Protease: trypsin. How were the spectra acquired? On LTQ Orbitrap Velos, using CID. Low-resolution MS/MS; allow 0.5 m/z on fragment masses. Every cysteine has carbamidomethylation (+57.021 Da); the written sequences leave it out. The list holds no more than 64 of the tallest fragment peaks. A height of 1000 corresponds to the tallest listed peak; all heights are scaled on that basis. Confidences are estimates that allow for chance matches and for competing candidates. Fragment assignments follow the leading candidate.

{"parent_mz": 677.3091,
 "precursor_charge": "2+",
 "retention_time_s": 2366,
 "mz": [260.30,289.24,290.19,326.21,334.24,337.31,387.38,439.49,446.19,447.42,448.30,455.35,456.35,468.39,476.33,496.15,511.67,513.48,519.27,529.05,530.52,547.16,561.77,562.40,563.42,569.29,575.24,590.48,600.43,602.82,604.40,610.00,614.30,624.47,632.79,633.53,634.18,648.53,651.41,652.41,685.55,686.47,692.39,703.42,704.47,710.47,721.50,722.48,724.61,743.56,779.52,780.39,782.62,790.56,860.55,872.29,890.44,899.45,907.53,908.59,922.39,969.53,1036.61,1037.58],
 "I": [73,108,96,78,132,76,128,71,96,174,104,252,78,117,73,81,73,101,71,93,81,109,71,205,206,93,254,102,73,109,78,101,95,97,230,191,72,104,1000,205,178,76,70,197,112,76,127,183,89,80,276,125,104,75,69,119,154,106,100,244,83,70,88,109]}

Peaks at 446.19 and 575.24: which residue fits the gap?
The gap comes to 129.05. The residue that fits is glutamate (E), residue mass 129.04.

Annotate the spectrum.
  455.35 y4
  651.41 y6 +PV
  326.21 y6^2
  722.48 y7 +A
  779.52 y8 +G
  908.59 y9 +E
  1037.58 y10 +E
  446.19 b4
  575.24 b5 +E
  703.42 b7 +GA
  899.45 b9 +PV
  1036.61 b10 +H
  614.30 b6-18
  289.24 a3
  604.40 a6
  456.35 y4 iso1
  652.41 y6 iso1
  780.39 y8 iso1

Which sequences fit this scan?
VGCEEGAPVHLDA
Probability correct: 99%

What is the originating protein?
Ribonuclease A-domain domain-containing protein (LOC110261716, A0A8D0QD84), residues 130 to 142.

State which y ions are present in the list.
y4, y6, y7, y8, y9 and y10.

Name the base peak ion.
The signal at m/z 651.41 is annotated y6: the last 6 residues (PVHLDA), charge 1+.